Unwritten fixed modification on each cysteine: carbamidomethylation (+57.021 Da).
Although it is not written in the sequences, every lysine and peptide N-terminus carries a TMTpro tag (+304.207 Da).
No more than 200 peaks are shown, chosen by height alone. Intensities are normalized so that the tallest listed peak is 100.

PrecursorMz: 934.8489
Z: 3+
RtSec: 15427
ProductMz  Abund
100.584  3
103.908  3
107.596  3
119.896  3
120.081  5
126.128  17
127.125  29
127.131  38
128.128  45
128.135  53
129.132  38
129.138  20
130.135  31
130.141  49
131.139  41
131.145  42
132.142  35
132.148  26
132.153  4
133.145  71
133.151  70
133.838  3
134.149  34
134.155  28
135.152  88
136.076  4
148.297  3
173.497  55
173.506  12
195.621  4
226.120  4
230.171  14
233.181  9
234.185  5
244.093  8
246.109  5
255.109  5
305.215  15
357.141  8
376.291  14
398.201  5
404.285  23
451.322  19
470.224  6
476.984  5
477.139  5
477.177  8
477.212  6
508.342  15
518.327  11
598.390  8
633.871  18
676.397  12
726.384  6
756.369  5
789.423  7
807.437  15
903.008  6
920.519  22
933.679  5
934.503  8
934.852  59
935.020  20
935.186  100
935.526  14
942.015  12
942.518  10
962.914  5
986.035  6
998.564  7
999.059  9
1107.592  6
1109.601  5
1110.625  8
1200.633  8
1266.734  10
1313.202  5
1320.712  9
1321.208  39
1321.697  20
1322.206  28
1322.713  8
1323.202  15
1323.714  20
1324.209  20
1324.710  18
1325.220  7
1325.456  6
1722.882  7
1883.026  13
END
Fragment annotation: 451.322 y1, 508.342 y2, 1110.625 y7, 1266.734 y8, 633.871 y8^2, 1883.026 y13, 942.015 y13^2, 998.564 y14^2, 1107.592 y16^2, 404.285 b1, 518.327 b2, 676.397 b4, 807.437 b5, 920.519 b6, 789.423 b5-18, 376.291 a1, 934.852 p^3, 226.120 int PQ, 120.081 F immonium, 136.076 Y immonium, 305.215 cleaved tag, 126.128 reporter ion, 127.125 reporter ion, 127.131 reporter ion, 128.128 reporter ion, 128.135 reporter ion, 129.132 reporter ion, 129.138 reporter ion, 130.135 reporter ion, 130.141 reporter ion, 131.139 reporter ion, 131.145 reporter ion, 132.142 reporter ion, 132.148 reporter ion, 132.153 reporter ion, 133.145 reporter ion, 133.151 reporter ion, 134.149 reporter ion, 134.155 reporter ion, 135.152 reporter ion, 935.186 p^3+i, 935.526 p^3+2i, 942.518 y13^2+i, 999.059 y14^2+i
Proposed peptides:
  VNASMLPQYIDRPVCFVGK 0.99
Modified residues: only the fixed ones
Calculated mass: 2801.5218 Da
Share of listed intensity explained: 72%
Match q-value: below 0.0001
Protein match: Replication protein A 14 kDa subunit (Rpa3, Q9CQ71)
Position in protein: 12-30
Protein's organism: Mus musculus
Order not fixed by the main ion series: P7-D11, P13-V17

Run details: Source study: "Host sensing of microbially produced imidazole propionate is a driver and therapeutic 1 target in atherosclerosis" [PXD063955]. Sample source (organism): Mus musculus. Protease for the digest: trypsin. Spectra were acquired by HCD fragmentation; the instrument was Orbitrap Fusion.